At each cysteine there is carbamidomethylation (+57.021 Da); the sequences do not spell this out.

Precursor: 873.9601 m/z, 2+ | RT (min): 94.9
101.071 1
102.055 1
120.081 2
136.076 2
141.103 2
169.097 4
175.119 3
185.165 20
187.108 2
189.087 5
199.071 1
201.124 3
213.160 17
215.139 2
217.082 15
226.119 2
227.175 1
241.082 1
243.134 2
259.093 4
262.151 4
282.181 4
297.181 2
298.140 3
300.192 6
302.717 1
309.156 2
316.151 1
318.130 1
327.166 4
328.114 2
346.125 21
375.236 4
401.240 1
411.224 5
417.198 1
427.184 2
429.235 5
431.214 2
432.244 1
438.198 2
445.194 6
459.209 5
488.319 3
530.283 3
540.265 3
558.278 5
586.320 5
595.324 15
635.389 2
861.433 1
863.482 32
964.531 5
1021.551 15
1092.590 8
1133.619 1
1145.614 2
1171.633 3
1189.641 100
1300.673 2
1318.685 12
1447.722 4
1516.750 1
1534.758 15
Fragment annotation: Imm-E (102.055); Imm-F (120.081); int PA-CO (141.103); int PA (169.097); y1+ (175.119); a2+ (185.165); int VS (187.108); int SQ[+0.9840]-CO (189.087); int SQ[+0.9840]-H2O (199.071); int LS (201.124); b2+ (213.160); int SQ[+0.9840] (217.082); int PAG (226.119); int LL (227.175); int Q[+0.9840]E-H2O (241.082); int Q[+0.9840]E (259.093); y2+ (262.151); b3-H2O+ (282.181); int EPA (298.140); b3+ (300.192); int VSQ[+0.9840] (316.151); int PAGT (327.166); int SQ[+0.9840]E-H2O (328.114); int SQ[+0.9840]E (346.125); y3+ (375.236); a4+ (401.240); b4-H2O+ (411.224); int Q[+0.9840]EPA (427.184); b4+ (429.235); int VSQ[+0.9840]E (445.194); y4+ (488.319); a5+ (530.283); b5-H2O+ (540.265); b5+ (558.278); y11-H2O++ (586.320); y11++ (595.324); y5+ (635.389); y7+ (863.482); y8+ (964.531); y9+ (1021.551); y10+ (1092.590); y11-H2O+ (1171.633); y11+ (1189.641); y12-H2O+ (1300.673); y12+ (1318.685); y13+ (1447.722); y14-H2O+ (1516.750); y14+ (1534.758)
Candidate peptides:
- IVSQ[+0.9840]EPAGTPMFLLSR: 0.99
Chemical formula: C78H127N19O24S; Precursor error: +2.0 ppm; Bond coverage: 13 of 15; From protein: Desmoglein-3 (DSG3, P32926); Residues: 198-213; Protein's organism: Homo sapiens; Measured neutral mass: 1745.906 Da

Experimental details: The sample material stems from Homo sapiens. The proteins underwent trypsin digestion. The fragmentation method was HCD.